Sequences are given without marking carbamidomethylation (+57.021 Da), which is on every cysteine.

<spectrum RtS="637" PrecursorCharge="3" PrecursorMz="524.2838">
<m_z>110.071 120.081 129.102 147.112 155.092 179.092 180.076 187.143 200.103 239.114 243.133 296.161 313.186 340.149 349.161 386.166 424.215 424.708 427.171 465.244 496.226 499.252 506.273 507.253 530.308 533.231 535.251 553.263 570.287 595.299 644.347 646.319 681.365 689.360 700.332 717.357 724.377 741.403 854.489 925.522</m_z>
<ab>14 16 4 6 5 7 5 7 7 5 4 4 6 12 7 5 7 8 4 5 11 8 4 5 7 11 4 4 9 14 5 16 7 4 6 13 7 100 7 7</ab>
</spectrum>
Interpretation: FPSSNLAIPNHFVK
Chance of being right: 99%
Modifications: none
Calculated monoisotopic mass: 1569.8304 Da
Bonds covered: 7 of 13
Neutral mass: 1569.830 Da
Order not fixed by the main ion series: F1-N5, H11-V13
Ions assigned: {"147.11": "y_1", "530.31": "y_4", "644.35": "y_5", "741.40": "y_6", "854.49": "y_7", "925.52": "y_8", "533.23": "b_5", "646.32": "b_6", "717.36": "b_7", "129.10": "y_1-H2O", "724.38": "y_6-NH3", "700.33": "b_7-NH3", "689.36": "a_7", "349.16": "int(PNH)", "386.17": "int(PSSN)", "496.23": "int(PNHF)", "499.25": "int(PSSNL)", "570.29": "int(PSSNLA)", "595.30": "int(PNHFV)", "110.07": "immonium H", "120.08": "immonium F"}

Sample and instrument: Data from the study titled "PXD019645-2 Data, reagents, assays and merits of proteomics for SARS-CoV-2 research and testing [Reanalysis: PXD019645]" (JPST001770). enzyme=trypsin. Measured on Orbitrap Fusion Lumos.